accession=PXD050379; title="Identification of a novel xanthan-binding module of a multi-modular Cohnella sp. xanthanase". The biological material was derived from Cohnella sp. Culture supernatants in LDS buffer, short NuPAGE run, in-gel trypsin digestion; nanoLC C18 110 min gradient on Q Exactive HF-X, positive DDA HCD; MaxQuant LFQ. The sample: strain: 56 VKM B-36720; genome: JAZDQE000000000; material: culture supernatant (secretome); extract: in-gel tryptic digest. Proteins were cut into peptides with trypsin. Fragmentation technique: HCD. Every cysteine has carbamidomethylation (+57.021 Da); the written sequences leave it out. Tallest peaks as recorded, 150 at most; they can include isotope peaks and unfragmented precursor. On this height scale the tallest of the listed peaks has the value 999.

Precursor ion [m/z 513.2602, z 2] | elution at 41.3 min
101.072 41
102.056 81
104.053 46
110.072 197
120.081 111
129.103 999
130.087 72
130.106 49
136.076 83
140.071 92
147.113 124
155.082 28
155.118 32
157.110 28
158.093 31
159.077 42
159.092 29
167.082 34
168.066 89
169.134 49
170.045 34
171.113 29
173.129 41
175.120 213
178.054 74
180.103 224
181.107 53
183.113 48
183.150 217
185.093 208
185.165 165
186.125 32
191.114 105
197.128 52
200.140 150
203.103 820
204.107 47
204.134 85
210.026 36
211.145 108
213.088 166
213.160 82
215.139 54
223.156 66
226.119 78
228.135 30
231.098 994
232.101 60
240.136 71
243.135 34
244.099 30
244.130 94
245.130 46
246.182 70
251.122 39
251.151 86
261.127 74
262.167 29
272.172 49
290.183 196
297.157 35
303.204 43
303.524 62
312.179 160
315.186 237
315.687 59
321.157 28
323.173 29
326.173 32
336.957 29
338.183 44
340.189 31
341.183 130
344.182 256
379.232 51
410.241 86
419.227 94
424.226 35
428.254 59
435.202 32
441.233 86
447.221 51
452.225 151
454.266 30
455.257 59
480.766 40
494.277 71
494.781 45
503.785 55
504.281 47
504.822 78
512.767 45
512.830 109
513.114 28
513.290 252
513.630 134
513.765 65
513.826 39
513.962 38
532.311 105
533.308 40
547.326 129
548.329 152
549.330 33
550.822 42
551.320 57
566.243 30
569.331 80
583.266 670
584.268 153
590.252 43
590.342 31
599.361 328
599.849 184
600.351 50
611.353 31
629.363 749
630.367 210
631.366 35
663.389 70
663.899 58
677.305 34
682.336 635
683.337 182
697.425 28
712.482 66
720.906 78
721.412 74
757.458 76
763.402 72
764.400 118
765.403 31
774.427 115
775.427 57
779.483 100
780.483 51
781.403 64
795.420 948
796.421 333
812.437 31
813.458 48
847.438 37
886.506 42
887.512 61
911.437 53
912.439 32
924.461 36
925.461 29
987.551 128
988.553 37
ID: TELVMNYR
How sure: 99%
Chemical formula: C44H72N12O14S; Precursor error: +4.6 ppm; Matched intensity: 36%; Bond coverage: 7 of 7; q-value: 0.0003; Residues whose order the peaks leave open: none
Annotated peaks: 102.056 = E immonium; 104.053 = M immonium; 136.076 = Y immonium; 157.110 = y1-H2O; 158.093 = y1-NH3; 175.120 = y1; 203.103 = a2; 204.107 = a2 isotope; 213.088 = b2-H2O; 231.098 = b2; 232.101 = b2 isotope; 321.157 = y2-NH3; 326.173 = b3-H2O; 338.183 = y2; 344.182 = b3; 435.202 = y3-NH3; 452.225 = y3; 566.243 = y4-NH3; 583.266 = y4; 584.268 = y4 isotope; 682.336 = y5; 683.337 = y5 isotope; 795.420 = y6; 796.421 = y6 isotope; 924.461 = y7; 925.461 = y7 isotope